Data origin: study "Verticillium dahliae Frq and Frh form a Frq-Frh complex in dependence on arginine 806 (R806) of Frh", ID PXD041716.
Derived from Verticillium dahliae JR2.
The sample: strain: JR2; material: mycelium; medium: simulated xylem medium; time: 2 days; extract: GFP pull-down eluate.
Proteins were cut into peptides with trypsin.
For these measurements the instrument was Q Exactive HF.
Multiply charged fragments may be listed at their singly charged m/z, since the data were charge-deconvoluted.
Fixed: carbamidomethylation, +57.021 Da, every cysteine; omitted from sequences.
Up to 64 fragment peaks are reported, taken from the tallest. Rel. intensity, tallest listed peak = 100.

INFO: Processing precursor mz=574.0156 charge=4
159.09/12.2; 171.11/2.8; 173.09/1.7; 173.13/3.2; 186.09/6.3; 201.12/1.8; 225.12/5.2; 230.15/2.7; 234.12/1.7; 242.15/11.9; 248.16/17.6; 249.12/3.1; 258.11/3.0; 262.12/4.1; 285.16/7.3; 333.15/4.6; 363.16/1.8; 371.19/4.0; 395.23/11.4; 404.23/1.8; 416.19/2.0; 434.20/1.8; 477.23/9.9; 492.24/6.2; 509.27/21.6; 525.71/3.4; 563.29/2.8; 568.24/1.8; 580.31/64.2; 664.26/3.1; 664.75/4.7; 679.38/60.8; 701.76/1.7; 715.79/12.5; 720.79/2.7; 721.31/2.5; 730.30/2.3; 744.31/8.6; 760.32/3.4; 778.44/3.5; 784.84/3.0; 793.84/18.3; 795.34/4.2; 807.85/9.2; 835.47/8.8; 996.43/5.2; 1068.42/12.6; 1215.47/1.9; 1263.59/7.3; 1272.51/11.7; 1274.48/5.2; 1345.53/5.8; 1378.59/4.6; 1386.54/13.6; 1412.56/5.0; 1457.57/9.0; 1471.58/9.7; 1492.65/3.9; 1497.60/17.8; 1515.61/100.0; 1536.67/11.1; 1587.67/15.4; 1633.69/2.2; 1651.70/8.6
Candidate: LQEASLDGTDFGWGVVANFTK and a calcium ion in place of two protons (+37.947 Da), position not fixed by the fragments 90%
Annotation: 159.09: immonium W, 171.11: internal VA, 173.13: internal SL-CO, 186.09: internal AN, 201.12: internal SL, 225.12: b_2-NH3, 230.15: y_2-H2O, 234.12: internal NF-CO, 242.15: b_2, 248.16: y_2, 249.12: internal FT, 258.11: internal QE, 262.12: internal NF, 285.16: internal VAN, 333.15: internal ANF, 363.16: internal NFT, 371.19: b_3, 395.23: y_3, 434.20: internal ANFT, 492.24: y_4-NH3, 509.27: y_4, 563.29: y_5-NH3, 580.31: y_5, 679.38: y_6, 778.44: y_7, 835.47: y_8, 1068.42: b_10, 1215.47: b_11, 1272.51: b_12, 1497.60: b_14-H2O, 1515.61: b_14, 1536.67: y_14, 1633.69: y_15-H2O, 1651.70: y_15